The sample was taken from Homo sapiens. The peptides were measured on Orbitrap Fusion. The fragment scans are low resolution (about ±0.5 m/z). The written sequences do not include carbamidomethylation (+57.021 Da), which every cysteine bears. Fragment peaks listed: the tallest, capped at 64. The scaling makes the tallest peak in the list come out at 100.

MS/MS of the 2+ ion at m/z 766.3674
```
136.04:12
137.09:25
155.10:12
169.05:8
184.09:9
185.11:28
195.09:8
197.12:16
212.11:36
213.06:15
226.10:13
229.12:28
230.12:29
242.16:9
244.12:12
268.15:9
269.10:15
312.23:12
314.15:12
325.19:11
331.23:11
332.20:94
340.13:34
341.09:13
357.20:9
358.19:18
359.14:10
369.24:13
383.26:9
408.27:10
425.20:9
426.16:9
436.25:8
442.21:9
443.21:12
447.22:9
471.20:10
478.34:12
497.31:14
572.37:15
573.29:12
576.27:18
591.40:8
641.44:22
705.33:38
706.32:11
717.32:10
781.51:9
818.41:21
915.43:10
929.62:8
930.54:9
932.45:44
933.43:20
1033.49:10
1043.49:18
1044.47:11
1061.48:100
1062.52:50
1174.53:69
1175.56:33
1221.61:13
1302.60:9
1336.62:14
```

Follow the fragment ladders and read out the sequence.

The 2+ precursor at m/z 766.3674 corresponds to a neutral mass of 1530.720 Da.

y-ion series, C-terminus onward, starting at 19.018 (water plus a proton):
y 185.11: +166.09 = a stretch that the mass alone does not identify
y 332.20: +147.09 = F
y 447.22: +115.02 = D
y 576.27: +129.05 = E
y 705.33: +129.06 = E
y 818.41: +113.08 = L/I
y 932.45: +114.04 = N
y 1061.48: +129.03 = E
y 1174.53: +113.05 = L/I
y 1302.60: +128.07 = K/Q
Remainder from the last y ion to MH+: 229.13 = a gap that may be D + N, or K/Q + T (this step gives no order)

The b series goes from the N-terminus, and its starting value is a proton (1.007):
b 230.12: +229.11 = a gap that may be D + N, or K/Q + T (this step gives no order)
b 358.19: +128.07 = K/Q
b 471.20: +113.01 = L/I

Result: [gap 229.11](K/Q)LENLEEDF[gap 166.09], incomplete where a mass is shown. L stands for leucine or isoleucine, which have the same mass.

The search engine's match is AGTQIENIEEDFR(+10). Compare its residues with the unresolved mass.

- AGT: calculated 229.106, observed 229.11
- R(+10): calculated 166.109, observed 166.09
Calculated mass 1530.719 Da; observed 1530.720 Da.

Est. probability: 99%
Peak assignments:
185.11	y1+
332.20	y2+
447.22	y3+
576.27	y4+
705.33	y5+
818.41	y6+
932.45	y7+
1061.48	y8+
1174.53	y9+
1302.60	y10+
230.12	b3+
358.19	b4+
471.20	b5+
314.15	y2-H2O+
915.43	y7-NH3+
1043.49	y8-H2O+
212.11	b3-H2O+
340.13	b4-H2O+
443.21	a5+
706.32	y5+ isotope
933.43	y7+ isotope
1062.52	y8+ isotope
1175.56	y9+ isotope